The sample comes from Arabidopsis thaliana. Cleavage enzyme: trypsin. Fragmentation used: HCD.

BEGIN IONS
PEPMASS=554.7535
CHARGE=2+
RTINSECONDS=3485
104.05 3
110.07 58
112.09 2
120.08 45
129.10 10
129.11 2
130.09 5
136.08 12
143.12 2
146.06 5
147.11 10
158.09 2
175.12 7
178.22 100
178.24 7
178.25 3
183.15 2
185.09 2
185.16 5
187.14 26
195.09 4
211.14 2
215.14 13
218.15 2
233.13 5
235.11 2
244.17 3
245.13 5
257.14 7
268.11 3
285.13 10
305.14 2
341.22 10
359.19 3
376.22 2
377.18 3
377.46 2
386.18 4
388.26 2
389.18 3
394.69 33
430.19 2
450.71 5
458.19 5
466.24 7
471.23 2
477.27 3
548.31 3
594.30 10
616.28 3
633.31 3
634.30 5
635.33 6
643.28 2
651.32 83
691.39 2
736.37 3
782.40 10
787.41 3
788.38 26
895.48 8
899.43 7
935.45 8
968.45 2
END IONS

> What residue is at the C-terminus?
Arginine [R].

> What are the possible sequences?
(+42.01)-MFHGQGFSR (prob. 99%)

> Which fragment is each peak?
175.12 -> y1 +R, 466.24 -> y4 +GFS, 594.30 -> y5 +Q, 651.32 -> y6 +G, 788.38 -> y7 +H, 394.69 -> y7 2+, 935.45 -> y8 +F, 458.19 -> b3 +(+42.01)-MFH, 158.09 -> y1-NH3, 245.13 -> y2-NH3, 633.31 -> y6-H2O, 634.30 -> y6-NH3, 386.18 -> y7-NH3 2+, 146.06 -> a1, 430.19 -> a3, 195.09 -> int(HG), 235.11 -> int(FS), 257.14 -> int(FH-CO), 285.13 -> int(FH), 104.05 -> Imm-M, 110.07 -> Imm-H, 112.09 -> Imm-R-NH3, 120.08 -> Imm-F

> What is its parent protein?
AT-rich interactive domain-containing protein 4 (ARID4, Q6NQ79), residues 1 to 9; number of other genes with the same peptide: 3.

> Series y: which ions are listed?
y1, y4, y5, y6, y7 and y8.